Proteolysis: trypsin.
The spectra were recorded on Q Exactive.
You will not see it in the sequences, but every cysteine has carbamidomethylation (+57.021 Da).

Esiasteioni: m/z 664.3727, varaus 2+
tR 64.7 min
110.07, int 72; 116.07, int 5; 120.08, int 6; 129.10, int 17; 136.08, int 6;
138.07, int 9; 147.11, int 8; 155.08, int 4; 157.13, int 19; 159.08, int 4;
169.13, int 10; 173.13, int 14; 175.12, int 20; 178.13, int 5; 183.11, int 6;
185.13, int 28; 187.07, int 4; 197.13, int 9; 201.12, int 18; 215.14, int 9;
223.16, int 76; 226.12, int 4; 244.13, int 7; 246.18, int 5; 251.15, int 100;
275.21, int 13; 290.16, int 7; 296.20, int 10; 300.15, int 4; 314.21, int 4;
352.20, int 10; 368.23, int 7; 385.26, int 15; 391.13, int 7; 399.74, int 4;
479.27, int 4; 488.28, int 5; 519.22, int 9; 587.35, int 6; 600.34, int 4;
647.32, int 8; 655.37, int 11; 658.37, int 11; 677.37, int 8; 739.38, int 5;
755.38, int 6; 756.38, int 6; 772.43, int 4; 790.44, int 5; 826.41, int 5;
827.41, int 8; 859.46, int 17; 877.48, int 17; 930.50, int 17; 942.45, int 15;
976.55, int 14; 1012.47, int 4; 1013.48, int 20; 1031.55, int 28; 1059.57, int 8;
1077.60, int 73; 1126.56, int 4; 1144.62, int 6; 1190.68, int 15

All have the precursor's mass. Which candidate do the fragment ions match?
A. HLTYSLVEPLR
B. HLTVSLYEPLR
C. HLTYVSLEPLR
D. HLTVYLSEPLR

B, which is HLTVSLYEPLR. The matched b and y ions number 7 for A, 10 for B, 7 for C and 8 for D.

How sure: confident
Peaks accounted for: 110.07 (Imm-H), 136.08 (Imm-Y), 173.13 (int. TV-CO), 175.12 (y1+), 183.11 (int. TV-H2O), 197.13 (int. LT-H2O), 201.12 (int. TV), 215.14 (int. LT), 223.16 (a2+), 251.15 (b2+), 296.20 (int. LTV-H2O), 314.21 (int. LTV), 352.20 (b3+), 368.23 (y3-NH3+), 385.26 (y3+), 655.37 (precursor-H2O++), 677.37 (y5+), 790.44 (y6+), 859.46 (y7-H2O+), 877.48 (y7+), 976.55 (y8+), 1077.60 (y9+), 1190.68 (y10+)